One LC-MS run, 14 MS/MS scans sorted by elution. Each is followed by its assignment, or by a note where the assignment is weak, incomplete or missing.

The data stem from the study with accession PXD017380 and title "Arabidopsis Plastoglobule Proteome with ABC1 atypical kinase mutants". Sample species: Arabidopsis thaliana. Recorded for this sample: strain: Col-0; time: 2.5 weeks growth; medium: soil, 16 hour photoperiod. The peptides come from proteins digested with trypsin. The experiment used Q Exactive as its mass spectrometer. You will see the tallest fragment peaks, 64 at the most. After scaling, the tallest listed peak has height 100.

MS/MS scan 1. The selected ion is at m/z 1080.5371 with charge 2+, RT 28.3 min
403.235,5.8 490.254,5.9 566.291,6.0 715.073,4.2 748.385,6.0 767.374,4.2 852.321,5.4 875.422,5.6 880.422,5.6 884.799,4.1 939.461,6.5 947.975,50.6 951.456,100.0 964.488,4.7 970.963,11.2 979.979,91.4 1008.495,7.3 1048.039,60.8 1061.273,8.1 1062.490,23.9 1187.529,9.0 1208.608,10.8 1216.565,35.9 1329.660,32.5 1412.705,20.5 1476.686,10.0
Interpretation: SLPNATVM[Oxidation]IHQPSGGYSGQAK via the M+1 peak
Posterior probability: 90%
Explained intensity: 88% | Bond coverage: 8 of 20 | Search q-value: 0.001
Matched peaks: y4 403.235, y5 490.254, b6-18 566.291, y8 767.374, y19-64^2 947.975, y10 951.456, y19-18^2 970.963, y19^2 979.979, prec-64^2 1048.039, y11-17 1062.490, b11 1208.608, y12 1216.565, y13 1329.660, y14-64 1412.705, y14 1476.686

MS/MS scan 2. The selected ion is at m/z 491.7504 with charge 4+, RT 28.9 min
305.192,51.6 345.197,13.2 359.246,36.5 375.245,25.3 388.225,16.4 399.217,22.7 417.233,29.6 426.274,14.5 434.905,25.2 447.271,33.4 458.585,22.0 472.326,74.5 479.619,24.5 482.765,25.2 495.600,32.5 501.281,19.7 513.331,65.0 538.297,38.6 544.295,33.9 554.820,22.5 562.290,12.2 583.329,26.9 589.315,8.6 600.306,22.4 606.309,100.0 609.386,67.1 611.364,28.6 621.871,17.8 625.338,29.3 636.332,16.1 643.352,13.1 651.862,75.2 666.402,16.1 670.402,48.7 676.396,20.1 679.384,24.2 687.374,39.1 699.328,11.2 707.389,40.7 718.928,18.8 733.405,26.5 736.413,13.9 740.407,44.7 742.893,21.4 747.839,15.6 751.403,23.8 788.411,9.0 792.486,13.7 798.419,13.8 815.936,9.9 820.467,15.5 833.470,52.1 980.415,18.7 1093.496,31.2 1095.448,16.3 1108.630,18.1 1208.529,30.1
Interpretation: FDAEQAH[Carbamidomethyl]GANSGIHIALR
Posterior probability: 55%
Also possible: FDAEQAHGANSGIH[Carbamidomethyl]IALR (5%)
Positional isomers that this scan does not fully resolve.
Matched peaks (first sequence): y5^2 305.192, y3 359.246, y12^3 434.905, y13^3 458.585, y4 472.326, y15^3 544.295, y11^2 554.820, y17^3 606.309, y5 609.386, y12-17^2 643.352, y12^2 651.862, y13^2 687.374, y14-17^2 742.893, y14^2 751.403, y15^2 815.936, y11 1108.630

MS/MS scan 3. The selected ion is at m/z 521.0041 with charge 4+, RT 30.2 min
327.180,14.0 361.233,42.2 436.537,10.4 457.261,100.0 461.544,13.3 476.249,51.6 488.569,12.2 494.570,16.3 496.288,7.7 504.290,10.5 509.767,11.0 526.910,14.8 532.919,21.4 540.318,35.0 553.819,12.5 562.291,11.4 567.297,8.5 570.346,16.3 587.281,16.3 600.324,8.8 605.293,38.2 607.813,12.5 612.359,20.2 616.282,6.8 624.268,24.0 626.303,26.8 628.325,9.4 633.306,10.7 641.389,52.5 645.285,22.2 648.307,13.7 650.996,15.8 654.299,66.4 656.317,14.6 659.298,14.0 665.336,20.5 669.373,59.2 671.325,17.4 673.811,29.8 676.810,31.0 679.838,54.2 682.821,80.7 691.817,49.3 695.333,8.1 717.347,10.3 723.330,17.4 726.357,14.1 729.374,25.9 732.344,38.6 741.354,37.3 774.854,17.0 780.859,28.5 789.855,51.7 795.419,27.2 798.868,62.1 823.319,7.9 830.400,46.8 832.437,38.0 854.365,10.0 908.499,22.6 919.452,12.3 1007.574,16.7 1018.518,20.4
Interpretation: LANSVDVGSLRDPQEDSVR plus an aluminium ion in place of three protons (+23.958 Da), site not determined
Posterior probability: 40%
Matched peaks: y4 476.249, y14^3 532.919, y5-18 587.281, y5 605.293, y10^2 607.813, b12^2 626.303, y12-17^2 671.325, y12^2 679.838, a7 695.333, b7 723.330, y13^2 729.374, y14^2 798.868, y7 830.400

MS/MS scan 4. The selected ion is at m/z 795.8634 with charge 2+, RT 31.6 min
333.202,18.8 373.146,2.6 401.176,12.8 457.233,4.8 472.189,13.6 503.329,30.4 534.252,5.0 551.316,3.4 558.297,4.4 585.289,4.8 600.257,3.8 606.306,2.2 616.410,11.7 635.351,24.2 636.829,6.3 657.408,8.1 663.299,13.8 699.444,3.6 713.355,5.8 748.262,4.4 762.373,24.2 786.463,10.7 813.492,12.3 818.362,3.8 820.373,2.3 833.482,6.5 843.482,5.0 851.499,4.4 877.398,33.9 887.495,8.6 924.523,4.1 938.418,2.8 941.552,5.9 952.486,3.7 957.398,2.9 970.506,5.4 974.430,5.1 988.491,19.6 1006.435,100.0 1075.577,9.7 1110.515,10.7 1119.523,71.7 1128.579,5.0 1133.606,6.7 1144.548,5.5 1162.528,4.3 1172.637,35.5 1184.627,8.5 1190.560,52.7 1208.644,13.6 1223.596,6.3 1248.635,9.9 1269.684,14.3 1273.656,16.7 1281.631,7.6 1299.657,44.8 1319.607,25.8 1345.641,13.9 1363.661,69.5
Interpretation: AAEEAIEDVEETER
Posterior probability: 99%
Explained intensity: 40% | Bond coverage: 8 of 13 | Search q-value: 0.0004 | Peptide ends: one end was not made by the enzyme
Matched peaks: b4 401.176, int(IEDV) 457.233, y4 534.252, b6 585.289, y5 663.299, y6 762.373, y7 877.398, y8 1006.435, y9 1119.523, y10 1190.560, y11 1319.607

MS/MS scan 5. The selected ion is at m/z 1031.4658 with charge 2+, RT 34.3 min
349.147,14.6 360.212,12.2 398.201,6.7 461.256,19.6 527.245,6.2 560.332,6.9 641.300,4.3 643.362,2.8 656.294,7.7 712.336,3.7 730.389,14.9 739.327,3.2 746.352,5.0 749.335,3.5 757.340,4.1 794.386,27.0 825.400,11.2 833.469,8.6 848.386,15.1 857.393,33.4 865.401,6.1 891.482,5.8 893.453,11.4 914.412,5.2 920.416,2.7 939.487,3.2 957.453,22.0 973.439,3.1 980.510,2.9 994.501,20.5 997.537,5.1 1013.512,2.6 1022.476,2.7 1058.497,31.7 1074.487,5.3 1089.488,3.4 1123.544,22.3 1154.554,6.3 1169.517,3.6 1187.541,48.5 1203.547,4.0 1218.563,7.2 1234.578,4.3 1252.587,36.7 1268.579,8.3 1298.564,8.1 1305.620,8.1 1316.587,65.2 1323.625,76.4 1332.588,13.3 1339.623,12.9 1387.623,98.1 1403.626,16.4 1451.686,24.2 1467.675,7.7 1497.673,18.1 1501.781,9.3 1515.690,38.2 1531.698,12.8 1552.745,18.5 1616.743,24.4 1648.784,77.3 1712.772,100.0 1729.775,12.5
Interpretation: AFNP[Oxidation]TQAEETYSM[Oxidation]VTANR
Posterior probability: 70%
Matched peaks: y4 461.256, y7-64 730.389, b7 746.352, y13-18^2 749.335, y7 794.386, b8-18 857.393, y15^2 865.401, y8-64 893.453, y8 957.453, y9-64 994.501, prec-18^2 1022.476, y9 1058.497, y10-64 1123.544, y10-18 1169.517, y10 1187.541, y11-64 1252.587, y11-18 1298.564, y11 1316.587, y12-64 1323.625, y12 1387.623, y13-64 1451.686, y13-18 1497.673, y13 1515.690, y14 1616.743, y15-17 1712.772, y15 1729.775

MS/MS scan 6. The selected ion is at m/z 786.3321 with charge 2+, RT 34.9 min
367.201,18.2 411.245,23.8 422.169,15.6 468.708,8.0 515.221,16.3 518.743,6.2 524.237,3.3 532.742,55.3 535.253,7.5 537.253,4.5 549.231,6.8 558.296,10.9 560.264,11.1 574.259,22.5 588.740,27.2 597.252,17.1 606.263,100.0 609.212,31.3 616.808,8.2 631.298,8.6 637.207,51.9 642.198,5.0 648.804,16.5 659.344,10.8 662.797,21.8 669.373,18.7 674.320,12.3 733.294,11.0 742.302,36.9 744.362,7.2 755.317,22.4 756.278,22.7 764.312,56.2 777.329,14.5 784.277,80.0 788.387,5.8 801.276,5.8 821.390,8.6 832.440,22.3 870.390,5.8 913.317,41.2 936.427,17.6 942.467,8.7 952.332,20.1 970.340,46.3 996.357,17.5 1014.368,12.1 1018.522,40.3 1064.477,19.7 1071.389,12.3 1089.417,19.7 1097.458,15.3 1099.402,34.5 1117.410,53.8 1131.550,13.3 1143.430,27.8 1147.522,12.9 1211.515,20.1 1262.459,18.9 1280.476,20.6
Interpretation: AAEDPEFETFYTK and an aluminium ion in place of three protons (+23.958 Da), position not fixed by the fragments
Posterior probability: 40%
Matched peaks: y8-17^2 524.237, y4 558.296, a6 609.212, b6 637.207, y5 659.344, y12-17^2 742.302, a7 756.278, prec-18^2 777.329, b7 784.277, y6 788.387, b8 913.317, b9-18 996.357, b9 1014.368, b10-18 1143.430

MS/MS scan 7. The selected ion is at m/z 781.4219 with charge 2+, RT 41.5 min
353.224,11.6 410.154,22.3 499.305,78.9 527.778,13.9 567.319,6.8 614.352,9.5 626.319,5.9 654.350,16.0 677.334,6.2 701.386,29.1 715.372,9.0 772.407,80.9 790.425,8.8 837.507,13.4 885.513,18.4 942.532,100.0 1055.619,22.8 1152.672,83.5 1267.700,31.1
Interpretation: FFDPLGLASDPVK[Formyl]K
Posterior probability: 85%
Explained intensity: 69% | Bond coverage: 8 of 13 | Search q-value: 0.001 | Protein match: Chlorophyll a-b binding protein CP29.2, chloroplastic (LHCB4.2, Q9XF88) | Location: 219-232
Matched peaks: y5 614.352, b6 677.334, y6 701.386, prec-18^2 772.407, b7 790.425, y8 885.513, y9 942.532, y10 1055.619, y11 1152.672, y12 1267.700

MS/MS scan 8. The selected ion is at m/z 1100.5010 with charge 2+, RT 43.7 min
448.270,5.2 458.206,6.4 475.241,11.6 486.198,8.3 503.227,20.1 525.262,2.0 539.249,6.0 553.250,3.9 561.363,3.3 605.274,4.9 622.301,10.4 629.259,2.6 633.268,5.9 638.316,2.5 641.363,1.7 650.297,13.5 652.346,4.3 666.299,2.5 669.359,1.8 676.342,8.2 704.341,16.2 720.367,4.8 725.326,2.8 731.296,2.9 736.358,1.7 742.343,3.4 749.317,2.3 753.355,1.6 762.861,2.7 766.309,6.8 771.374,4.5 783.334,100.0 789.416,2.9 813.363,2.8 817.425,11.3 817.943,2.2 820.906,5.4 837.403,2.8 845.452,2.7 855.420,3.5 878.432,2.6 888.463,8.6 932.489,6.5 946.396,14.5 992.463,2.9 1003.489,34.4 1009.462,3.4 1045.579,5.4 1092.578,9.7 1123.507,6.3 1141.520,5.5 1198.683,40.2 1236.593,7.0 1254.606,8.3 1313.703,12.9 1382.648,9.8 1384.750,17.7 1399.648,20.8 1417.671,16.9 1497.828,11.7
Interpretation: INGLDGVGEGNDLYPGGQYFD
Posterior probability: 90%
Explained intensity: 43% | Bond coverage: 6 of 20 | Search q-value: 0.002 | Protein match: Chlorophyll a-b binding protein 3, chloroplastic (LHCB3, Q9S7M0) | Location: 175-195 | Peptide ends: one end was not made by the enzyme
Matched peaks: int(PGGQY) 503.227, y5 629.259, a7 641.363, int(PGGQYF) 650.297, b7 669.359, y7-17 766.309, y7 783.334, b9-18 837.403, b9 855.420, y8 946.396, b11-17 1009.462, b12-18 1123.507, b12 1141.520, b13-18 1236.593, b13 1254.606, b14-18 1399.648, b14 1417.671

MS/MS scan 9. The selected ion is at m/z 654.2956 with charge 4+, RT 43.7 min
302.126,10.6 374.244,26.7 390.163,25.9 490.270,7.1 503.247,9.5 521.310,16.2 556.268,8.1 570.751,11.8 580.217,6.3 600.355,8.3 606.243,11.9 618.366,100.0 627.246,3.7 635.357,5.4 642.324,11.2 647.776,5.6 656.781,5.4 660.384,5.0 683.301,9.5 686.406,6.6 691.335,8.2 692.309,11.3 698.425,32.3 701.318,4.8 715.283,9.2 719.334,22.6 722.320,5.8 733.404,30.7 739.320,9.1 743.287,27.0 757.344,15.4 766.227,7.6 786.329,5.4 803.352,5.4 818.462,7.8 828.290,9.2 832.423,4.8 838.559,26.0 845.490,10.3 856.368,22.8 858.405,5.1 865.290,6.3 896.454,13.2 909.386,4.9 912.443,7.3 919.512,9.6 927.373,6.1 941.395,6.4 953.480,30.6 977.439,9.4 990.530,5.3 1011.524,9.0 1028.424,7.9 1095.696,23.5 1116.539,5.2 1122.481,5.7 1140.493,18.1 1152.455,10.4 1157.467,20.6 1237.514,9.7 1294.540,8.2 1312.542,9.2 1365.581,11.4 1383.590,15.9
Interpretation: SEIPEYLNGEVAGDYGYDPFGLGK with an aluminium ion in place of three protons (+23.958 Da) (unlocalised)
Posterior probability: 40%
Matched peaks: y4 374.244, y5 521.310, b5 556.268, y10^2 570.751, y6 618.366, y12-18^2 647.776, y12^2 656.781, y13-18^2 683.301, a6 691.335, y13^2 692.309, b6-18 701.318, b6 719.334, y7 757.344, b7 832.423, y9 977.439, y10-18 1122.481, y10 1140.493, y11-18 1237.514, y12-18 1294.540, y12 1312.542, y13-18 1365.581, y13 1383.590

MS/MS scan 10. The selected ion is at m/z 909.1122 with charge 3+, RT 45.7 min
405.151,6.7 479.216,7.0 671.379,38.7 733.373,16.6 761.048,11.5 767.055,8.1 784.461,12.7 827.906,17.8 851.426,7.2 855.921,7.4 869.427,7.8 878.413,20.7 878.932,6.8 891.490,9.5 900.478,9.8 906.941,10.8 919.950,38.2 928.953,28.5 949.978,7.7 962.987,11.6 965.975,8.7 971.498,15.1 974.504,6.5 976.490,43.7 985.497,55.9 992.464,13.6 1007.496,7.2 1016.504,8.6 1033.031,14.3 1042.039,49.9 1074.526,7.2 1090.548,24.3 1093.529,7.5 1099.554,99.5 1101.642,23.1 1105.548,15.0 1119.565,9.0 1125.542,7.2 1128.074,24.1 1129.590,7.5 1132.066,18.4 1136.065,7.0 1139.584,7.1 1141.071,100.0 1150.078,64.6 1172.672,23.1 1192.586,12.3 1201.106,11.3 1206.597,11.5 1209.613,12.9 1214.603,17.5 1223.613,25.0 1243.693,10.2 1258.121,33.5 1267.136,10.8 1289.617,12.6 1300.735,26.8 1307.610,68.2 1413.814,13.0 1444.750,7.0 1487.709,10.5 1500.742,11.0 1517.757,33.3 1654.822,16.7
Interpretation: GPLNN[Deamidated]WATHLSDPLHTTIIDTFSSS
Posterior probability: 55%
Also possible: GPLN[Deamidated]NWATHLSDPLHTTIIDTFSSS (40%)
Positional isomers that this scan does not fully resolve.
Matched peaks (first sequence): b15^2 827.906, y8-18 851.426, y8 869.427, b17-18^2 919.950, b17^2 928.953, b18-18^2 976.490, b18^2 985.497, b9 992.464, b19-18^2 1033.031, b19^2 1042.039, b20-18^2 1090.548, b20^2 1099.554, b10 1105.548, b21-18^2 1141.071, b21^2 1150.078, b11 1192.586, b22-18^2 1214.603, b22^2 1223.613, b23-18^2 1258.121, b23^2 1267.136, b12 1307.610, b14 1517.757

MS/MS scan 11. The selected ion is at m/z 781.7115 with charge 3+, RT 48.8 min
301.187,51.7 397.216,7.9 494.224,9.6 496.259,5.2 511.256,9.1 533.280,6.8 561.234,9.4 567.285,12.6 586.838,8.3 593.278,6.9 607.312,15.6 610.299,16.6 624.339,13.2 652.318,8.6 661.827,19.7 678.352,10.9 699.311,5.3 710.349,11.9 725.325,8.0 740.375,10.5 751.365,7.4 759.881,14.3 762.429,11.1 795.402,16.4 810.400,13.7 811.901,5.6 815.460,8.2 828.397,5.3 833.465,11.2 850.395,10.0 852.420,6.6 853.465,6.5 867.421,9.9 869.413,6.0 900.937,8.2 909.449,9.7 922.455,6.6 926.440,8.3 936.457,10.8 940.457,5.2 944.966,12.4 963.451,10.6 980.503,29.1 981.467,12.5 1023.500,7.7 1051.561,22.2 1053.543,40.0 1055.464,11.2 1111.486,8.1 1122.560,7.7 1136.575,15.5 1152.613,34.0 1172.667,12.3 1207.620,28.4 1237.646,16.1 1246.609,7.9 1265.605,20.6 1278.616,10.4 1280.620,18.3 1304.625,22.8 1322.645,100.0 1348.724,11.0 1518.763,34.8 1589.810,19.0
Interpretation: GPIENLFDHLADPVANNAWSY
Posterior probability: 99%
Explained intensity: 43% | Bond coverage: 13 of 20 | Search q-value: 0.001 | Peptide ends: one end was not made by the enzyme
Matched peaks: b4 397.216, b5-17 494.224, b5 511.256, b6-17 607.312, b6 624.339, b12^2 661.827, b13^2 710.349, b14-17^2 751.365, b14^2 759.881, b15^2 795.402, b16^2 852.420, b8-17 869.413, b17-17^2 900.937, b17^2 909.449, b18-17^2 936.457, b18^2 944.966, b9 1023.500, b10 1136.575, b11 1207.620, b12-18 1304.625, b12 1322.645, b14 1518.763, b15 1589.810

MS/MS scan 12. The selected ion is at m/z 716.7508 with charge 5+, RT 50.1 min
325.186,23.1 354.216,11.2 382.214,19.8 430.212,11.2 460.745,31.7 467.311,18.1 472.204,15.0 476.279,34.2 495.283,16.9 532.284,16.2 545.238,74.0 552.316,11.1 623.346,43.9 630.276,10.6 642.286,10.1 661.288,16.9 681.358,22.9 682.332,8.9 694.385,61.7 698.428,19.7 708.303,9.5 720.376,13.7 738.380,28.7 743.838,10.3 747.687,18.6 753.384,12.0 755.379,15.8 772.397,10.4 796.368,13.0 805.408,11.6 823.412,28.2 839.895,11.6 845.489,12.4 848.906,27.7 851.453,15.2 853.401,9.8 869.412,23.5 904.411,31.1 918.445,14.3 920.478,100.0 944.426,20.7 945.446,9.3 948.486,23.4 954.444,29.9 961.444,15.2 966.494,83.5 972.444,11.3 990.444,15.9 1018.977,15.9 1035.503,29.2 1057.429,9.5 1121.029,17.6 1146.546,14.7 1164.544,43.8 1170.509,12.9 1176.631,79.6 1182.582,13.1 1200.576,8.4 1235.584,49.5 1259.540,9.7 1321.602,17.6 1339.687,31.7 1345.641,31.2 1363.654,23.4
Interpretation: IGGGPLGEGLDPLYPGGAFDPLNLAEDPEAFSELK with an aluminium ion in place of three protons (+23.958 Da); the site is not settled
Posterior probability: 90%
Matched peaks: int(PLN) 325.186, a5 354.216, b5 382.214, int(PGGAF) 430.212, y8^2 460.745, y4 476.279, int(PGGAFD) 545.238, b7 552.316, y5 623.346, y11^2 630.276, int(PEAFSE) 661.288, b8 681.358, y6 694.385, b9-18 720.376, b9 738.380, y13^2 743.838, y7-18 805.408, y7 823.412, y15-18^2 839.895, y15^2 848.906, b10 851.453, y8 920.478, b11-18 948.486, b11 966.494, y9 1035.503, y21^2 1121.029, y10-18 1170.509, b13 1176.631, y11 1259.540, b14 1339.687

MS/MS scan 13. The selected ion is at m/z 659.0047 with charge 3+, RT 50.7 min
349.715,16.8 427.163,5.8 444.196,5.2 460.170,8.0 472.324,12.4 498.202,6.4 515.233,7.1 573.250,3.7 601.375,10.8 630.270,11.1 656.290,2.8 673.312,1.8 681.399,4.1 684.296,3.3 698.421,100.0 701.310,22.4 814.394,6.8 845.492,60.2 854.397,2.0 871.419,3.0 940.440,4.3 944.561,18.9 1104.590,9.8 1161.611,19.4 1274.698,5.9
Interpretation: ERMFKPALSTIITDNSK and an aluminium ion in place of three protons (+23.958 Da), position not fixed by the fragments
Posterior probability: 40%
Matched peaks: y6 701.310, y7 814.394, b15^2 871.419, b10 1161.611, b11 1274.698

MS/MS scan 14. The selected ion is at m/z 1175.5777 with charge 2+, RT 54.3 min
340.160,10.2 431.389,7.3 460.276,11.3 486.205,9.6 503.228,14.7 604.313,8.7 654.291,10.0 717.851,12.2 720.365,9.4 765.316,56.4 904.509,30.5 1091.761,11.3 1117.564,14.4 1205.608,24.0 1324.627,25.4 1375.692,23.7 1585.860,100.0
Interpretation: PGGQYFDPLGLADDPVTFAELK
Posterior probability: 90%
Explained intensity: 74% | Bond coverage: 7 of 21 | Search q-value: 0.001 | Protein match: Chlorophyll a-b binding protein 3, chloroplastic (LHCB3, Q9S7M0) | Location: 189-210 | Peptide ends: one end was not made by the enzyme
Matched peaks: b4 340.160, y4 460.276, b5-17 486.205, b5 503.228, b7 765.316, y8 904.509, y11 1205.608, y13 1375.692, y15 1585.860